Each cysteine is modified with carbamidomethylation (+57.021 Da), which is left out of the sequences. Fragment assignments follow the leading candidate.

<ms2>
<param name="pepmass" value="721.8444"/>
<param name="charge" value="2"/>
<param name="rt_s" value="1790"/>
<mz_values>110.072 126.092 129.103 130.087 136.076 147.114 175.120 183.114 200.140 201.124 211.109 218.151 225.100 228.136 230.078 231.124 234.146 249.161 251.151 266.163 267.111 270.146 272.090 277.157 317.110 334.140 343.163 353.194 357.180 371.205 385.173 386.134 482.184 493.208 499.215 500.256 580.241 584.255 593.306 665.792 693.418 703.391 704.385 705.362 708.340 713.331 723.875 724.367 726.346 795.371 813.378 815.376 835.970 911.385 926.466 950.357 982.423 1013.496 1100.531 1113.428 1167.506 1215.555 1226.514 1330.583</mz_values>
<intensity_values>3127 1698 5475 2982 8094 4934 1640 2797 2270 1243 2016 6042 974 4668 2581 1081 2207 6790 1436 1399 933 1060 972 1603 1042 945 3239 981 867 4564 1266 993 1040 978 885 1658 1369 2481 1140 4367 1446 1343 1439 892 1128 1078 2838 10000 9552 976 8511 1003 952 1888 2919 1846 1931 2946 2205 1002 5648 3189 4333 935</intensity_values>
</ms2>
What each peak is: 147.114 (y1 +K), 234.146 (y2 +S), 371.205 (y3 +H), 726.346 (y6 +PEE), 813.378 (y7 +S), 926.466 (y8 +L), 1013.496 (y9 +S), 1100.531 (y10 +S), 1215.555 (y11 +D), 228.136 (b2 +LN), 343.163 (b3 +D), 129.103 (y1-H2O), 130.087 (y1-NH3), 353.194 (y3-H2O), 708.340 (y6-H2O), 795.371 (y7-H2O), 211.109 (b2-NH3), 499.215 (b5-H2O), 200.140 (a2), 713.331 (precursor-NH3++), 317.110 (NDS internal), 493.208 (PEEH internal), 580.241 (PEEHS internal), 110.072 (immonium H)
Candidates, best first:
1) LNDSSLSPEEHSK, 0.99
Chemical formula: C59H95N17O25
Precursor mass error: +4.0 ppm
Explained intensity: 44%
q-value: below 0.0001
Protein's organism: Candida albicans
Neutral mass: 1441.674 Da
Order taken from the database: L1-N2, P8-E10

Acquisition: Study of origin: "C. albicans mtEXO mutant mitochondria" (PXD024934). The biological source of the sample is Candida albicans. Conditions of this sample: material: isolated mitochondria; extract: FASP trypsin digest. Digestion was done with trypsin. Instrument and fragmentation method: LTQ Orbitrap Elite, HCD.